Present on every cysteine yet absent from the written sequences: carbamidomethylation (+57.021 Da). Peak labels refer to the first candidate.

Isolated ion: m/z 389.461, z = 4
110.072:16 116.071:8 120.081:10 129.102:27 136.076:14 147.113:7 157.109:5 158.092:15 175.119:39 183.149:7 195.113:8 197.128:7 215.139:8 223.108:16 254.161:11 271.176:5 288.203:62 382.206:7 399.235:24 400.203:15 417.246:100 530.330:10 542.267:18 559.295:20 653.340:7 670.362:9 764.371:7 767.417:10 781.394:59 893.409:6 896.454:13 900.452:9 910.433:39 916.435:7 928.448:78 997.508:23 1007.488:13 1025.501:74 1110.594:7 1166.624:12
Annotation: {"175.119": "y1 +R", "288.203": "y2 +I", "417.246": "y3 +E", "530.330": "y4 +I", "254.161": "b2 +RP", "542.267": "b5 +SSN", "670.362": "b6 +K", "400.203": "b7^2 +E", "928.448": "b8 +E", "1025.501": "b9 +P", "157.109": "y1-H2O", "158.092": "y1-NH3", "271.176": "y2-NH3", "399.235": "y3-H2O", "653.340": "b6-NH3", "781.394": "b7-H2O", "910.433": "b8-H2O", "1007.488": "b9-H2O", "900.452": "a8", "997.508": "a9"}
Matches: {"RPSSNKEEPIEIR": "99%"}
Mods: none; Calculated monoisotopic mass: 1553.8162 Da; Matched intensity: 74%; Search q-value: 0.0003; Source protein: Calponin-homology (CH) domain-containing protein (NEMVEDRAFT_v1g239614, A7RNL3); Protein positions: 2190-2202; Species: Nematostella vectensis; Observed mass: 1553.815 Da

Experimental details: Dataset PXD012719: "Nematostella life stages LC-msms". Taxonomy: Nematostella vectensis. The proteins underwent trypsin digestion. MS instrument: Q Exactive. Fragment m/z values are singly charged equivalents where a charge could be assigned, and as recorded otherwise.